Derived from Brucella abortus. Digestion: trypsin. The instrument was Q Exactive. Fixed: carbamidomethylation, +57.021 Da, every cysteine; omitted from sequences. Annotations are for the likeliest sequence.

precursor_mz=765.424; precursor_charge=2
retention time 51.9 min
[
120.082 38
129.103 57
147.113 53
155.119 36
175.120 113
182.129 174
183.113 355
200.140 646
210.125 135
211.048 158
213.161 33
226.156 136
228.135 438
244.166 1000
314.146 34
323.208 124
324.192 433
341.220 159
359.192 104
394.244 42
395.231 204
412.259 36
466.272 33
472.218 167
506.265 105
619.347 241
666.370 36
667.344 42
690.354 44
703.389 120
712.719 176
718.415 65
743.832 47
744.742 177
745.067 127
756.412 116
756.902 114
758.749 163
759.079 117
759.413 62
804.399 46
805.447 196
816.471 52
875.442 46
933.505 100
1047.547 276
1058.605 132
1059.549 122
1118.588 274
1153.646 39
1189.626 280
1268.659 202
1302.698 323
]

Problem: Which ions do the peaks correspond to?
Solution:
* 244.166 = y2+
* 200.140 = a2+
* 228.135 = b2+
* 324.192 = b3-NH3+
* 1302.698 = y12+
* 1189.626 = y11+
* 1047.547 = y9+
* 1118.588 = y10+
* 619.347 = y5+
* 395.231 = b4-NH3+
* 1268.659 = b12-H2O+
* 805.447 = y7+
* 341.220 = b3+
* 226.156 = y2-H2O+
* 210.125 = b2-H2O+
* 323.208 = b3-H2O+
* 756.412 = precursor-H2O++
* 756.902 = precursor-NH3++
* 506.265 = y4+
* 359.192 = y3+
* 933.505 = y8+
* 718.415 = y6+
* 129.103 = y1-H2O+
* 147.113 = y1+
* 394.244 = b4-H2O+
* 1153.646 = b11-H2O+
* 120.082 = immonium F
* 412.259 = b4+
* 314.146 = internal-ANQ
* 466.272 = b5-NH3+
* 213.161 = internal-VL

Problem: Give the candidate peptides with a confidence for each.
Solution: QVLAANQSVLFDPK
Assignment confidence: 0.99
Could also be: none
Further peaks fit a co-eluting peptide: AREDEIIGPIFNR [z=2] - y1+ 175.120, b4+ 472.218, y6+ 703.389, y7+ 816.471, y9+ 1058.605